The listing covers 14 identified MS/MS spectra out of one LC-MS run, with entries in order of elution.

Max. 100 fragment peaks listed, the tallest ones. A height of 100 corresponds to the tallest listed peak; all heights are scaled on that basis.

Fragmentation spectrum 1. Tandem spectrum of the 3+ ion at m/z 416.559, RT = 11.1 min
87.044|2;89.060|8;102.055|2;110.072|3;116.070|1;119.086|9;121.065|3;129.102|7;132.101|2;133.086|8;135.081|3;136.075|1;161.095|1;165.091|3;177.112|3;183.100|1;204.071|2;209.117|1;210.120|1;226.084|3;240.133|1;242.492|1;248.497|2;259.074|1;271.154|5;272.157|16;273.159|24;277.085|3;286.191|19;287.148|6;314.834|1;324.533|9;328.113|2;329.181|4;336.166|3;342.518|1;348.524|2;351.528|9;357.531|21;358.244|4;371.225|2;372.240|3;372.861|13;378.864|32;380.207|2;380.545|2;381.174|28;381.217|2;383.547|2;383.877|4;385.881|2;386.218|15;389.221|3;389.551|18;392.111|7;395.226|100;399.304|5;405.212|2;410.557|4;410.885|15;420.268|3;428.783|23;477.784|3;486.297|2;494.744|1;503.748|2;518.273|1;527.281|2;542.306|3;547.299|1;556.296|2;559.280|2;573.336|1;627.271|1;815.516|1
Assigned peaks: 132.101 [y1], 428.783 [y6^2], 286.191 [y6^3], 486.297 [y7^2], 324.533 [y7^3], 277.085 [b2], 392.111 [b3], 494.744 [b7^2], 420.268 [y6-17^2], 477.784 [y7-17^2], 542.306 [y8-17^2], 259.074 [b2-18], 328.113 [b3-64], 395.226 [prec-64^3], 410.557 [prec-18^3], 410.885 [prec-17^3], 102.055 [E immonium]
Call: M(+15.99)EDRRQRKL
Reliability: 90%
Mods: oxidation on M1
Molecular formula: C49H90N20O16S
Theoretical neutral mass: 1246.6564 Da
Explained intensity: 39%
Taxon: Homo sapiens

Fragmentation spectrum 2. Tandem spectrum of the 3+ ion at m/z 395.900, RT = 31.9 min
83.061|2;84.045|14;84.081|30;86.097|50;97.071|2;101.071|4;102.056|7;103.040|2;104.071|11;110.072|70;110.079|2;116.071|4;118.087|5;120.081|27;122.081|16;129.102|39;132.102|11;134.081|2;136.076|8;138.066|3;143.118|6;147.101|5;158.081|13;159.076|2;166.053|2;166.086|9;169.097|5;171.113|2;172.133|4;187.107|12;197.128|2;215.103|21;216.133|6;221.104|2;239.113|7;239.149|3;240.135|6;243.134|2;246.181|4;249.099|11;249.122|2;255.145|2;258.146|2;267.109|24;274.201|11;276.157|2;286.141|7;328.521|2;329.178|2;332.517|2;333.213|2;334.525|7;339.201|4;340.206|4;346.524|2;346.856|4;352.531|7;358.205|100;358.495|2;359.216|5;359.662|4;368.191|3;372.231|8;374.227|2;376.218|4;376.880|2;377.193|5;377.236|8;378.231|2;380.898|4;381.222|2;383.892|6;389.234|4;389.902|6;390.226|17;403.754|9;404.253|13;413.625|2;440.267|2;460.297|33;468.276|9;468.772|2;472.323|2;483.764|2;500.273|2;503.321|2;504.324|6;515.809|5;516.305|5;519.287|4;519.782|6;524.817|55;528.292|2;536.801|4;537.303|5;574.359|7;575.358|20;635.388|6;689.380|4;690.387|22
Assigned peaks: 132.102 [y1], 472.323 [y4], 635.388 [y5], 460.297 [y7^2], 524.817 [y8^2], 267.109 [b2], 276.157 [b4^2], 515.809 [y8-18^2], 516.305 [y8-17^2], 249.099 [b2-18], 377.193 [b3-18], 483.764 [b7-17^2], 519.287 [b8-17^2], 239.113 [a2], 390.226 [prec-17^3], 84.045 [E-18 immonium], 84.081 [K-17 immonium], 86.097 [L/I immonium], 102.056 [E immonium], 110.072 [H immonium], 136.076 [Y immonium]
Call: HEKRYLRAL
Reliability: 98%
Mods: none
Molecular formula: C53H88N18O13
Theoretical neutral mass: 1184.6778 Da
Explained intensity: 40%
Taxon: Homo sapiens

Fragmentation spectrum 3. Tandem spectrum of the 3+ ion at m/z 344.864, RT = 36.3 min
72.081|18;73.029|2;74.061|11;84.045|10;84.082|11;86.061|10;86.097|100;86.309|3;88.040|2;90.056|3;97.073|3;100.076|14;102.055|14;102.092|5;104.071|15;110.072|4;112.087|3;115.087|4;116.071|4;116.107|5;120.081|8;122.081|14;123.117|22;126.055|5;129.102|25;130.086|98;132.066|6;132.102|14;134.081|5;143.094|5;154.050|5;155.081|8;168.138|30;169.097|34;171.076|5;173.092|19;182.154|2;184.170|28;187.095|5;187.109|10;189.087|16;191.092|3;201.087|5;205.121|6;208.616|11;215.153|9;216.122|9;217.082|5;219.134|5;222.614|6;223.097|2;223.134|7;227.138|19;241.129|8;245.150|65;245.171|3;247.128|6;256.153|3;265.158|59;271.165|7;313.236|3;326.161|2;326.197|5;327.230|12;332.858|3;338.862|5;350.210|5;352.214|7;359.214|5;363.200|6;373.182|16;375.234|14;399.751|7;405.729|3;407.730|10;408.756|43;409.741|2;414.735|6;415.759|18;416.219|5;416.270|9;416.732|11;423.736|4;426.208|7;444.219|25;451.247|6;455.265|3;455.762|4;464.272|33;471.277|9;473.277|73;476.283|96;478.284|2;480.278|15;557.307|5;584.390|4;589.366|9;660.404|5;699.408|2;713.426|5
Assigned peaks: 132.102 [y1], 219.134 [y2], 375.234 [y3], 476.283 [y4], 589.366 [y5], 660.404 [y6], 408.756 [y7^2], 473.277 [y8^2], 217.082 [b2], 373.182 [b3], 187.095 [b3^2], 444.219 [b4], 222.614 [b4^2], 557.307 [b5], 407.730 [b7^2], 451.247 [b8^2], 399.751 [y7-18^2], 464.272 [y8-18^2], 426.208 [b4-18], 189.087 [a2], 338.862 [prec-18^3], 74.061 [T immonium], 84.045 [E-18 immonium], 86.097 [L/I immonium], 102.055 [E immonium], 112.087 [R-17 immonium]
Call: SERALTRSL
Reliability: 99%
Mods: none
Molecular formula: C42H77N15O15
Theoretical neutral mass: 1031.5724 Da
Explained intensity: 40%
Taxon: Homo sapiens

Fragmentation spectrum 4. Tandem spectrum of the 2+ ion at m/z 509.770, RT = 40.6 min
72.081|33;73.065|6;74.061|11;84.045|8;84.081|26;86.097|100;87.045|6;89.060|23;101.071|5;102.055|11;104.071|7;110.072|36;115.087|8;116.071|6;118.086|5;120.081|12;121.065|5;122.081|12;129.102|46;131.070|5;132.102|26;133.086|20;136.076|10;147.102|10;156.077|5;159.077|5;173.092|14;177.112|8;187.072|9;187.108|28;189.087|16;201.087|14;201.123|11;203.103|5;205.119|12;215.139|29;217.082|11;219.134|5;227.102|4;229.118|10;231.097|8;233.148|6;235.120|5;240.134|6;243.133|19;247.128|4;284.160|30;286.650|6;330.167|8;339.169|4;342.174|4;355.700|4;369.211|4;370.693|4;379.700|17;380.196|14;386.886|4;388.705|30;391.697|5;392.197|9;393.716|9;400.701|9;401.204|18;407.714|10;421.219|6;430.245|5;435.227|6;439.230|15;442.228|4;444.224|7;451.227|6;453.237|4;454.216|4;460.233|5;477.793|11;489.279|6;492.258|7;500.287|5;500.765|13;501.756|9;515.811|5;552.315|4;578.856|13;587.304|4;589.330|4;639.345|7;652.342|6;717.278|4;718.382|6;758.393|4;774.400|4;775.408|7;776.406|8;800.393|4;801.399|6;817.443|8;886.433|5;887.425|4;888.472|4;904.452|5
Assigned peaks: 118.086 [y1], 205.119 [y2], 342.174 [y3], 439.230 [y4], 552.315 [y5], 639.345 [y6], 776.406 [y7], 388.705 [y7^2], 243.133 [b2], 380.196 [b3], 407.714 [b7^2], 451.227 [b8^2], 187.108 [y2-18], 421.219 [y4-18], 758.393 [y7-18], 379.700 [y7-18^2], 444.224 [y8-18^2], 442.228 [b8-18^2], 215.139 [a2], 500.765 [prec-18^2], 72.081 [V immonium], 84.045 [E-18 immonium], 86.097 [L/I immonium], 102.055 [E immonium], 110.072 [H immonium]
Call: LEHSLPHSV
Reliability: 99%
Mods: none
Molecular formula: C45H71N13O14
Theoretical neutral mass: 1017.5243 Da
Explained intensity: 40%
Taxon: Homo sapiens

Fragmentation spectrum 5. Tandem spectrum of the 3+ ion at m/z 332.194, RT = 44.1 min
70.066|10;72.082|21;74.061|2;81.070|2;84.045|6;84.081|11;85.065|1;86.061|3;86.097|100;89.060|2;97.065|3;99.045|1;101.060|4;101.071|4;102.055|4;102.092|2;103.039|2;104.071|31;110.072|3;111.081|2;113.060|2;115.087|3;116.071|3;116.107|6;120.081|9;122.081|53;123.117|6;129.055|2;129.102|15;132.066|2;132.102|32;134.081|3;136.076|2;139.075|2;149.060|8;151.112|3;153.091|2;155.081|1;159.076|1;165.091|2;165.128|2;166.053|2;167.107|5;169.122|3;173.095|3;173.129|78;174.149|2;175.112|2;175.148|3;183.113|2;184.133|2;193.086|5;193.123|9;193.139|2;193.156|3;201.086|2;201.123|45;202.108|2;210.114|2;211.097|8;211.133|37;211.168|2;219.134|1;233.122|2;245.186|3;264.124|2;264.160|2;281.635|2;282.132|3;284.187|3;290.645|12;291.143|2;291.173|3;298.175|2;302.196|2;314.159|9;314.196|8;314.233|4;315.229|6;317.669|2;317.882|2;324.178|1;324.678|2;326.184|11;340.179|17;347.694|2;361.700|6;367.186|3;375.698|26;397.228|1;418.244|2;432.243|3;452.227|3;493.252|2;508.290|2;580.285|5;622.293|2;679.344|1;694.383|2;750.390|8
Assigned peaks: 132.102 [y1], 245.186 [y2], 452.227 [b4], 580.285 [b5], 290.645 [b5^2], 340.179 [b6^2], 750.390 [b7], 375.698 [b7^2], 432.243 [b8^2], 282.132 [b5-17^2], 367.186 [b7-17^2], 72.082 [V immonium], 84.045 [E-18 immonium], 84.081 [K-17 immonium], 86.097 [L/I immonium], 101.071 [Q immonium], 102.055 [E immonium], 110.072 [H immonium]
Call: KEGHQVALL
Reliability: 99%
Mods: none
Molecular formula: C44H75N13O13
Theoretical neutral mass: 993.5607 Da
Explained intensity: 35%

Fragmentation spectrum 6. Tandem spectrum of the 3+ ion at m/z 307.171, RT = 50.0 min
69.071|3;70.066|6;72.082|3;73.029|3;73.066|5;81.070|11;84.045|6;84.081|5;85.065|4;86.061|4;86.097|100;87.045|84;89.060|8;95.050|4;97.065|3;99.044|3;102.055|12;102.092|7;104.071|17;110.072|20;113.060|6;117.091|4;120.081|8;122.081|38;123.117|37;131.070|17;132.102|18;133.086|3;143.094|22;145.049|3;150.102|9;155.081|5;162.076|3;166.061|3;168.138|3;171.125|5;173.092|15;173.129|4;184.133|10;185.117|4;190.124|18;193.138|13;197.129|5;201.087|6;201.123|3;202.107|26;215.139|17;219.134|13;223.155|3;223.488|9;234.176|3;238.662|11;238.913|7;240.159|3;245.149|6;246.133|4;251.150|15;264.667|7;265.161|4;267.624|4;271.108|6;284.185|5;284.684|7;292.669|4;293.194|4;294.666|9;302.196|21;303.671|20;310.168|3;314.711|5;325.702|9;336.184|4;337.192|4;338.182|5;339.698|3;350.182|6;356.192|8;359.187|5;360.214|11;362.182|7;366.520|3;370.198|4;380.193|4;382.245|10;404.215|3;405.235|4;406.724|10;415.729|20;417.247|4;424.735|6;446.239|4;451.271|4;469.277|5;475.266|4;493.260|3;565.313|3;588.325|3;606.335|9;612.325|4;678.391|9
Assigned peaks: 132.102 [y1], 219.134 [y2], 356.192 [y3], 469.277 [y4], 606.335 [y5], 303.671 [y5^2], 360.214 [y6^2], 424.735 [y7^2], 201.087 [b2], 201.123 [y2-18], 338.182 [y3-18], 451.271 [y4-18], 588.325 [y5-18], 294.666 [y5-18^2], 415.729 [y7-18^2], 173.092 [a2], 362.182 [internal EIH-18], 380.193 [internal EIH], 84.045 [E-18 immonium], 86.097 [L/I immonium], 102.055 [E immonium], 110.072 [H immonium]
Call: AEIHLHSL
Reliability: 99%
Mods: none
Molecular formula: C41H66N12O12
Theoretical neutral mass: 918.4923 Da
Explained intensity: 32%
Taxon: Homo sapiens

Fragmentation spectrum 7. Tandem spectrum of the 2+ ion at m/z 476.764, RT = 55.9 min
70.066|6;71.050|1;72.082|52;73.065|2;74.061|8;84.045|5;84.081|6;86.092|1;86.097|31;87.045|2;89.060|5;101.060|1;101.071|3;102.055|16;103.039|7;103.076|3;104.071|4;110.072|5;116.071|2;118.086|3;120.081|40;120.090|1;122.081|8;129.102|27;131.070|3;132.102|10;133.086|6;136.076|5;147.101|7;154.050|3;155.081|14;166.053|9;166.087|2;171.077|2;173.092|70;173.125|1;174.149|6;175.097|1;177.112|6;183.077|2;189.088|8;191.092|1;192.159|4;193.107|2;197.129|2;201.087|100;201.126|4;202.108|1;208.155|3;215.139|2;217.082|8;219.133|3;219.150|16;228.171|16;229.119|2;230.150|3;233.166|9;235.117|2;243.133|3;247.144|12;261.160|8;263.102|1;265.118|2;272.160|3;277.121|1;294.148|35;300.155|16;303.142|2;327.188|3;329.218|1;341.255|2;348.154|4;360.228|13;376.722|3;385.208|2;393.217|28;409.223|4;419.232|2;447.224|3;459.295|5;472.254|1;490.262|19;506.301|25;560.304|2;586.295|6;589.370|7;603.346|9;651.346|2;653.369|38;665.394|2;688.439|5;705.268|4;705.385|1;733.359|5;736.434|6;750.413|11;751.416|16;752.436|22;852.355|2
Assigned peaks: 166.053 [y1], 294.148 [y2], 393.217 [y3], 506.301 [y4], 653.369 [y5], 327.188 [y5^2], 752.436 [y6], 376.722 [y6^2], 201.087 [b2], 300.155 [b3], 447.224 [b4], 560.304 [b5], 230.150 [y2-64], 277.121 [y2-17], 329.218 [y3-64], 589.370 [y5-64], 688.439 [y6-64], 183.077 [b2-18], 173.092 [a2], 272.160 [a3], 419.232 [a4], 201.126 [internal EV-28], 219.150 [internal VF-28], 228.171 [internal VK], 229.119 [internal EV], 233.166 [internal FI-28], 247.144 [internal VF], 261.160 [internal FI], 341.255 [internal IVK], 360.228 [internal VFI], 459.295 [internal VFIV], 72.082 [V immonium], 84.045 [E-18 immonium], 84.081 [K-17 immonium], 86.097 [L/I immonium], 102.055 [E immonium], 120.081 [F immonium]
Call: AEVFIVKM(+15.99)
Reliability: 99%
Mods: oxidation on M8
Molecular formula: C44H73N9O12S
Theoretical neutral mass: 951.5099 Da
Explained intensity: 68%
Taxon: Homo sapiens
Probable co-eluting peptide: AEFISERV (2+), giving 118.086 [y1], 348.154 [b3], 490.262 [y4], 603.346 [y5], 750.413 [y6]

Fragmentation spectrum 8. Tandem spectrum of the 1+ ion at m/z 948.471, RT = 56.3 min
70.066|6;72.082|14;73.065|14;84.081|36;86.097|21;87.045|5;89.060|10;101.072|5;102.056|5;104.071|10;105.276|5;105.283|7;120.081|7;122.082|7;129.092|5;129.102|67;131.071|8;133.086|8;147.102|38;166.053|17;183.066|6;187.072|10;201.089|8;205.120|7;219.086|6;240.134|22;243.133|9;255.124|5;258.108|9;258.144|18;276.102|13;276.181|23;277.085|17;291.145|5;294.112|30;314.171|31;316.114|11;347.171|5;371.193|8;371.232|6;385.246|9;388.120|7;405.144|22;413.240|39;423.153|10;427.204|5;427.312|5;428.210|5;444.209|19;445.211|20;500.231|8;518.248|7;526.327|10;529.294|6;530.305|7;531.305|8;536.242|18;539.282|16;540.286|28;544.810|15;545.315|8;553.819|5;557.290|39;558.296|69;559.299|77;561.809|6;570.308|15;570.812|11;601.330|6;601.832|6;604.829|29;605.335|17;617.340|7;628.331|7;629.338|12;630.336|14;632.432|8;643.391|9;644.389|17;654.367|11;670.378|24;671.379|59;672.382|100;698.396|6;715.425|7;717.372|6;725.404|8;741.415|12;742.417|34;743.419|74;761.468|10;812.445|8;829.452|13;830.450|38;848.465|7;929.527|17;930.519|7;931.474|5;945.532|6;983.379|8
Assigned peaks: 166.053 [y1], 294.112 [y2], 423.153 [y3], 536.242 [y4], 201.089 [b2], 314.171 [b3], 413.240 [b4], 526.327 [b5], 276.102 [y2-18], 405.144 [y3-18], 385.246 [a4], 72.082 [V immonium], 86.097 [L/I immonium], 101.072 [Q immonium], 102.056 [E immonium]
Call: AELVIEQM(+15.99)
Reliability: 90%
Mods: oxidation on M8
Molecular formula: C40H69N9O15S
Theoretical neutral mass: 947.4634 Da
Explained intensity: 15%
Taxon: Homo sapiens

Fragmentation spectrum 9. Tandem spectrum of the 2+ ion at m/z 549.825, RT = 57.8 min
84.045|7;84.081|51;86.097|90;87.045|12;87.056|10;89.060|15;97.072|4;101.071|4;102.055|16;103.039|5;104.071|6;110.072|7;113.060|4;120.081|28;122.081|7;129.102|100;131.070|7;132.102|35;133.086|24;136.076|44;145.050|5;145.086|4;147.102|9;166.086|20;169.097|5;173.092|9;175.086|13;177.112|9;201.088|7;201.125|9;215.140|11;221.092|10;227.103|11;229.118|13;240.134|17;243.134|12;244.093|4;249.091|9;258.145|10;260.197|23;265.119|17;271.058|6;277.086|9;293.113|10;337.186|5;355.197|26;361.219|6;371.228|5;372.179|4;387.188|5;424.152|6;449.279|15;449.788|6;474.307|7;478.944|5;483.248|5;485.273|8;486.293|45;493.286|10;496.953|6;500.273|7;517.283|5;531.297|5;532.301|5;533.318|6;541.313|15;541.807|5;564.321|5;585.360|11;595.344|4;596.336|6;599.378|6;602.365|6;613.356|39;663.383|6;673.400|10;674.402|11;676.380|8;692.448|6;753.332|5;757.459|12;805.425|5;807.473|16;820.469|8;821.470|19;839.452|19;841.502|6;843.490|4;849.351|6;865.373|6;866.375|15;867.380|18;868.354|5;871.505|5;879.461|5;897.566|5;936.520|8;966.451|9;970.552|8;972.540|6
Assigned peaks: 132.102 [y1], 260.197 [y2], 486.293 [y4], 599.378 [y5], 841.502 [y7], 970.552 [y8], 258.145 [b2], 387.188 [b3], 500.273 [b4], 613.356 [b5], 839.452 [b7], 371.228 [y3-18], 240.134 [b2-18], 483.248 [b4-17], 595.344 [b5-18], 585.360 [a5], 541.313 [prec-17^2], 337.186 [internal PEK-18], 355.197 [internal PEK], 372.179 [internal EEL], 84.045 [E-18 immonium], 84.081 [K-17 immonium], 86.097 [L/I immonium], 102.055 [E immonium]
Call: KEELIPEKL
Reliability: 99%
Mods: none
Molecular formula: C50H87N11O16
Theoretical neutral mass: 1097.6332 Da
Explained intensity: 37%

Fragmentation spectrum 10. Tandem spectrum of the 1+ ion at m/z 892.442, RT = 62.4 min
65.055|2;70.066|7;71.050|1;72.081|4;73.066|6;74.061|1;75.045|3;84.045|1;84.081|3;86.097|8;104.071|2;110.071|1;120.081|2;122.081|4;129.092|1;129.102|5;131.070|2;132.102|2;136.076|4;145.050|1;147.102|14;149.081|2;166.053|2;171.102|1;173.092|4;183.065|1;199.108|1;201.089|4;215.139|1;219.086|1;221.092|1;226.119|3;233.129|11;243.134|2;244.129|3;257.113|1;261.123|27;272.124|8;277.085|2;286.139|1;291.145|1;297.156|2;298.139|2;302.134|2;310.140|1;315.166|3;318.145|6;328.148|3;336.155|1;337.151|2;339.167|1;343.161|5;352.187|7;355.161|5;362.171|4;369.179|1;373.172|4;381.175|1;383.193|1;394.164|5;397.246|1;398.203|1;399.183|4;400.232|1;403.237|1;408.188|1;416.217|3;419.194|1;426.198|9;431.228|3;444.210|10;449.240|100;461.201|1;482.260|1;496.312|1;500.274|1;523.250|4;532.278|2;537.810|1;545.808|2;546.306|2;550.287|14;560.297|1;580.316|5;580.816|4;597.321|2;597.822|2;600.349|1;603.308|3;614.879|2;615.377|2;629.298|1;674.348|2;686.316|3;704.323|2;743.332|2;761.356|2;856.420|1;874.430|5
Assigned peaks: 132.102 [y1], 352.187 [y3], 449.240 [y4], 550.287 [y5], 201.089 [b2], 272.124 [b3], 343.161 [b4], 444.210 [b5], 704.323 [b7], 431.228 [y4-18], 532.278 [y5-18], 603.308 [y6-18], 674.348 [y7-18], 426.198 [b5-18], 523.250 [b6-18], 686.316 [b7-18], 743.332 [b8-18], 173.092 [a2], 244.129 [a3], 315.166 [a4], 416.217 [a5], 874.430 [prec-18], 199.108 [internal TP], 221.092 [internal YG], 233.129 [internal PY-28], 261.123 [internal PY], 318.145 [internal PYG], 362.171 [internal TPY], 373.172 [internal EAAT], 419.194 [internal TPYG], 70.066 [P immonium], 74.061 [T immonium], 84.045 [E-18 immonium], 86.097 [L/I immonium], 136.076 [Y immonium]
Call: AEAATPYGI
Reliability: 99%
Mods: none
Molecular formula: C40H61N9O14
Theoretical neutral mass: 891.4338 Da
Explained intensity: 66%
Taxon: Homo sapiens

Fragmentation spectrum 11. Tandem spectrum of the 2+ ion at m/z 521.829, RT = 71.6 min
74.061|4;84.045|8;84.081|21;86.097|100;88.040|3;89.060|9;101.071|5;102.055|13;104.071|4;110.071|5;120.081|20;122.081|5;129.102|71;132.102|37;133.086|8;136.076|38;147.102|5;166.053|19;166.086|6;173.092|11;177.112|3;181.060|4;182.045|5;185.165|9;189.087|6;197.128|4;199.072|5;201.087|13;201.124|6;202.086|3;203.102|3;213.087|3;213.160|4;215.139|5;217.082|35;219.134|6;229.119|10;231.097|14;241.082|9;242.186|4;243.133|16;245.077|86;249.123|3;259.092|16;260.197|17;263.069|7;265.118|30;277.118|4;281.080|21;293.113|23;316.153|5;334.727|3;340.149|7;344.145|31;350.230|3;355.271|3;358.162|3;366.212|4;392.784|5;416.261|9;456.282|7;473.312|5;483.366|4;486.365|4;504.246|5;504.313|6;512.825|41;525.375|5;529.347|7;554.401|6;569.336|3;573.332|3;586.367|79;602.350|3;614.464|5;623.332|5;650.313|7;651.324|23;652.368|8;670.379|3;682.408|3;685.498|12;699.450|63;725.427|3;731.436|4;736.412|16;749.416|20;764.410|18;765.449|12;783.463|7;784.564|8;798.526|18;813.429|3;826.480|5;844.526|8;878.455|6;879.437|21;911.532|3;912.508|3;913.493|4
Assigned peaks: 132.102 [y1], 260.197 [y2], 486.365 [y4], 614.464 [y5], 685.498 [y6], 784.564 [y7], 392.784 [y7^2], 259.092 [b2], 358.162 [b3], 670.379 [b6], 783.463 [b7], 456.282 [b8^2], 242.186 [y2-18], 355.271 [y3-18], 241.082 [b2-18], 340.149 [b3-18], 652.368 [b6-18], 765.449 [b7-18], 102.055 [a1], 231.097 [a2], 512.825 [prec-18^2], 483.366 [internal KLLK], 84.045 [E-18 immonium], 84.081 [K-17 immonium], 86.097 [L/I immonium]
Call: EEVAKLLKL
Reliability: 99%
Mods: none
Molecular formula: C48H87N11O14
Theoretical neutral mass: 1041.6434 Da
Explained intensity: 28%
Taxon: Homo sapiens

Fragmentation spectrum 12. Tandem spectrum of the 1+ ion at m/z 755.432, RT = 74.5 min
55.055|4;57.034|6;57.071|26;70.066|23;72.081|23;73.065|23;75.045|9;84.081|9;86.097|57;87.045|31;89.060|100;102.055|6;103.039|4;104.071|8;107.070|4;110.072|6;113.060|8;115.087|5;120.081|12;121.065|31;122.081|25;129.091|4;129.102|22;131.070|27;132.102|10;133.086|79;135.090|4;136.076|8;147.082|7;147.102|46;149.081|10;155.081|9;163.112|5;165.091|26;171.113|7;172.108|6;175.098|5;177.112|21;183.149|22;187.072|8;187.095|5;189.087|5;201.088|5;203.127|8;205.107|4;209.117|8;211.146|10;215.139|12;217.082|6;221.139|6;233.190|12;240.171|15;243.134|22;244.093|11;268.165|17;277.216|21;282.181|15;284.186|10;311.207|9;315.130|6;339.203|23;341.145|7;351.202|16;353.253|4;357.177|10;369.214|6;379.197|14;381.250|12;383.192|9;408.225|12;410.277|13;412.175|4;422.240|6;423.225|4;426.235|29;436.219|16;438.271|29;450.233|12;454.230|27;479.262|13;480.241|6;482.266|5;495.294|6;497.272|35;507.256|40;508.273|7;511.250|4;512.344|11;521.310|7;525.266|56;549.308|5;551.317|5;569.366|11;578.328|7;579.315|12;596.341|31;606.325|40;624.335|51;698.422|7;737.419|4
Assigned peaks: 132.102 [y1], 512.344 [y5], 569.366 [y6], 187.072 [b2], 244.093 [b3], 341.145 [b4], 454.230 [b5], 525.266 [b6], 624.335 [b7], 436.219 [b5-18], 507.256 [b6-18], 606.325 [b7-18], 426.235 [a5], 497.272 [a6], 596.341 [a7], 737.419 [prec-18], 268.165 [internal GPI], 282.181 [internal PIA], 339.203 [internal GPIA], 381.250 [internal PIAV], 70.066 [P immonium], 72.081 [V immonium], 86.097 [L/I immonium], 102.055 [E immonium]
Call: GEGPIAVI
Reliability: 99%
Mods: none
Molecular formula: C34H58N8O11
Theoretical neutral mass: 754.4225 Da
Explained intensity: 36%
Taxon: Homo sapiens

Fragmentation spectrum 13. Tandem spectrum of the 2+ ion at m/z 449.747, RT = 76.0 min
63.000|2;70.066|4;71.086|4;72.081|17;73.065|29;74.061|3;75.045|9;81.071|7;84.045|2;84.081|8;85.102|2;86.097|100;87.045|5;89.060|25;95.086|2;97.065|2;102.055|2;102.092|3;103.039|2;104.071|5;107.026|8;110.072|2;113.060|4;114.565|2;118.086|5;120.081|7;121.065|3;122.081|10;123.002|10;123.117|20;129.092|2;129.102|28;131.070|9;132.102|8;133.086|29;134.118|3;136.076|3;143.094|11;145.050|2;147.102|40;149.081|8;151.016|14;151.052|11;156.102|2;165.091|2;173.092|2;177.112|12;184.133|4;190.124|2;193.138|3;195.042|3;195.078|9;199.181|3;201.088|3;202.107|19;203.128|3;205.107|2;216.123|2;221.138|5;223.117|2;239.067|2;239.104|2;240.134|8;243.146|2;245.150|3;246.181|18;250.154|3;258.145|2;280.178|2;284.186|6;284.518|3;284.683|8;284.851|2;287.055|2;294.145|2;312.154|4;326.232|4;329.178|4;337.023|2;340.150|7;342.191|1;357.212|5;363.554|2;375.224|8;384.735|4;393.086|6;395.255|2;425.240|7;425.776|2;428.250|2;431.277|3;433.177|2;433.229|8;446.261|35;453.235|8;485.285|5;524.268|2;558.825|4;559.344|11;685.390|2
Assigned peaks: 118.086 [y1], 246.181 [y2], 375.224 [y3], 446.261 [y4], 559.344 [y5], 280.178 [y5^2], 340.150 [b3], 453.235 [b4], 524.268 [b5], 357.212 [y3-18], 428.250 [y4-18], 84.045 [a1], 312.154 [a3], 425.240 [a4], 72.081 [V immonium], 84.081 [K-17 immonium], 86.097 [L/I immonium], 102.055 [E immonium]
Call: (-17.03)-QDLLAEKV
Reliability: 98%
Mods: cyclisation to pyroglutamate on the N-terminus
Molecular formula: C40H67N9O14
Theoretical neutral mass: 897.4807 Da
Explained intensity: 32%
Taxon: Homo sapiens

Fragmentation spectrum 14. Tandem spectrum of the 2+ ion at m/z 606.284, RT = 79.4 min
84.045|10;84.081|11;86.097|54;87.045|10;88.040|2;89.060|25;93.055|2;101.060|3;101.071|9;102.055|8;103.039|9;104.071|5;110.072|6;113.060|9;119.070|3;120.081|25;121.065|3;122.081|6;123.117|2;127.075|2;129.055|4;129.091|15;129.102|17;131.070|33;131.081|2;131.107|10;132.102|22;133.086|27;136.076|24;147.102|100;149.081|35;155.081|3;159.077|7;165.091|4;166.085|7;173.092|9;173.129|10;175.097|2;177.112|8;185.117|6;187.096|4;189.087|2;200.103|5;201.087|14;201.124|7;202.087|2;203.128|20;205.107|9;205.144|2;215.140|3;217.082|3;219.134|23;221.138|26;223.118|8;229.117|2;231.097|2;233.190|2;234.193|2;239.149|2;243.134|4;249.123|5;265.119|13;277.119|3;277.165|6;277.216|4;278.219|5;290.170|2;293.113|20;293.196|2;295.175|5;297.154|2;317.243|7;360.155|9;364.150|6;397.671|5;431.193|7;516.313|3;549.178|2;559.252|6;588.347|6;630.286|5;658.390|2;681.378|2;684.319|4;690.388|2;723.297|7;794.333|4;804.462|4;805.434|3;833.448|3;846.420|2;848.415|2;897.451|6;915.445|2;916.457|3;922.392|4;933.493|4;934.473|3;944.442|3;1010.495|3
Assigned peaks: 132.102 [y1], 219.134 [y2], 290.170 [y3], 848.415 [y8], 293.113 [b2], 364.150 [b3], 723.297 [b6], 794.333 [b7], 922.392 [b8], 201.124 [y2-18], 265.119 [a2], 360.155 [internal PFD], 431.193 [internal APFD], 559.252 [internal PFDAQ], 630.286 [internal PFDAQA], 84.045 [E-18 immonium], 86.097 [L/I immonium], 88.040 [D immonium], 101.071 [Q immonium], 102.055 [E immonium], 120.081 [F immonium], 136.076 [Y immonium]
Call: YEAPFDAQASL
Reliability: 99%
Mods: none
Molecular formula: C55H78N12O19
Theoretical neutral mass: 1210.5506 Da
Explained intensity: 30%
Taxon: Homo sapiens

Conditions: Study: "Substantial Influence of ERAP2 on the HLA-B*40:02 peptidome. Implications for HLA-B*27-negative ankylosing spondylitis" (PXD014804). Sample species: Homo sapiens. Experimental condition: strain: HMy2.C1R transfected with HLA-B*40:02; material: B lymphoblastoid cells; extract: HLA class I-bound peptides (W6/32 immunoaffinity, acid elution). The workflow contained no protease digestion step. Spectra were recorded on Q Exactive using HCD fragmentation.